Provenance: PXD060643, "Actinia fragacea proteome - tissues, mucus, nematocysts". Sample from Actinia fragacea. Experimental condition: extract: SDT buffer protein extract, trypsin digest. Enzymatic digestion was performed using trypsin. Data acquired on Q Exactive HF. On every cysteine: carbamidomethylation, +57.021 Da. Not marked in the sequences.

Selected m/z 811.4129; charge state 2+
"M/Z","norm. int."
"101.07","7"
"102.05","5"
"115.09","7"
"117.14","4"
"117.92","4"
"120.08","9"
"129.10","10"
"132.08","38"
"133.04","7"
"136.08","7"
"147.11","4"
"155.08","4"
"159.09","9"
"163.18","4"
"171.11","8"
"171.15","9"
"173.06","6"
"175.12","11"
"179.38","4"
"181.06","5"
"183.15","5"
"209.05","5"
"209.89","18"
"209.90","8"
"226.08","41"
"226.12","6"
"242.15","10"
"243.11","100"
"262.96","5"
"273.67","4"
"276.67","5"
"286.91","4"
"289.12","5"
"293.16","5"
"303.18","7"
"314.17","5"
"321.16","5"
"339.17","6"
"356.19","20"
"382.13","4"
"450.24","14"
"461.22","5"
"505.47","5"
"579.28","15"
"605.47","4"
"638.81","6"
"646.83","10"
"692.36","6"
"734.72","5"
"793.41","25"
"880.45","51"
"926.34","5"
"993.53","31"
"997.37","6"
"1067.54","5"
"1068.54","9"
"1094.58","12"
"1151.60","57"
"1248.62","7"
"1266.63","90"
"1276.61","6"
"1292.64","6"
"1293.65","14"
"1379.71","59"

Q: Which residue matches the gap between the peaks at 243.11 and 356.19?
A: Spacing 113.08 -> leucine or isoleucine (L/I), residue mass 113.08.

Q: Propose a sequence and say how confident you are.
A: NQIDGTLSTIEFQR
Confidence: 0.99
Could also be: n/a

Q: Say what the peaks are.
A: 101.07 -> immonium Q | 102.05 -> immonium E | 120.08 -> immonium F | 173.06 -> DG internal | 175.12 -> y1+ | 226.08 -> b2-NH3+ | 242.15 -> QI internal | 243.11 -> b2+ | 303.18 -> y2+ | 339.17 -> b3-NH3+ | 356.19 -> b3+ | 450.24 -> y3+ | 579.28 -> y4+ | 692.36 -> y5+ | 793.41 -> y6+ | 880.45 -> y7+ | 993.53 -> y8+ | 1094.58 -> y9+ | 1151.60 -> y10+ | 1248.62 -> y11-H2O+ | 1266.63 -> y11+ | 1379.71 -> y12+

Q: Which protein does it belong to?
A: Charged multivesicular body protein 4b-like (LOC116300389, A0A6P8IEC3, Actinia tenebrosa), residues 74 to 87.

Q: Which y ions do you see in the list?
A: y1, y2, y3, y4, y5, y6, y7, y8, y9, y10, y11 and y12.